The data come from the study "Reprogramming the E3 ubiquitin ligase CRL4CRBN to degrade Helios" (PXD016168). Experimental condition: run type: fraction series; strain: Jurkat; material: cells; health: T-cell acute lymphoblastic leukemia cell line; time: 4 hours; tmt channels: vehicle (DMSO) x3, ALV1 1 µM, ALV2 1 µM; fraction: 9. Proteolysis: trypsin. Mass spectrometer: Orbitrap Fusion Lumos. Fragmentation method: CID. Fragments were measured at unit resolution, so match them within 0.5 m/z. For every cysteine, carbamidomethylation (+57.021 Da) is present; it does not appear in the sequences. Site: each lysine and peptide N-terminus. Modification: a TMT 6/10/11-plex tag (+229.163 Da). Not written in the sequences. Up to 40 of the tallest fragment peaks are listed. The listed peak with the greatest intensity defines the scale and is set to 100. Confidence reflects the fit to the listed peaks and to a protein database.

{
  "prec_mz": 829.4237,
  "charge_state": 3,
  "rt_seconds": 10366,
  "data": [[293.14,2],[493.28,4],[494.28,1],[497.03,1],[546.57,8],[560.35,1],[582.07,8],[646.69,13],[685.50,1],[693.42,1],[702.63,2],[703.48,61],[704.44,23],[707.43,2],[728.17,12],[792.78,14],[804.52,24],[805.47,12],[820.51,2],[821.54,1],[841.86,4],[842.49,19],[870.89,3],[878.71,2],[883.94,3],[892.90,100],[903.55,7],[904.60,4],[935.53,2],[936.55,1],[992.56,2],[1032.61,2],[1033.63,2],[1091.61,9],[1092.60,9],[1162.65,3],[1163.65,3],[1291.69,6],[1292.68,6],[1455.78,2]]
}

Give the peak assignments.
b8++ = 546.57, b3 = 560.35, b9++ = 582.07, b10++ = 646.69, y4 = 703.48, y4 13C = 704.44, b4 = 707.43, b11++ = 728.17, b12++ = 792.78, y5 = 804.52, y5 13C = 805.47, b5 = 820.51, b13++ = 841.86, b14++ = 892.90, y6 = 903.55, y6 13C = 904.60, b6 = 935.53, b6 13C = 936.55, b7 = 992.56, y7 = 1032.61, b8 = 1091.61, b9 = 1162.65, b10 = 1291.69, b10 13C = 1292.68

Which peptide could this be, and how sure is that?
1. CVAFLDGVAEYEVTPDDK | 99%

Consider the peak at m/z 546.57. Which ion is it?
The peak at m/z 546.57 belongs to b8++, i.e. the first 8 residues (CVAFLDGV), charge 2+.

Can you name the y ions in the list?
y4, y5, y6 and y7.

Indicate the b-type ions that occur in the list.
b3, b4, b5, b6, b7, b8, b9, b10, b11, b12, b13 and b14.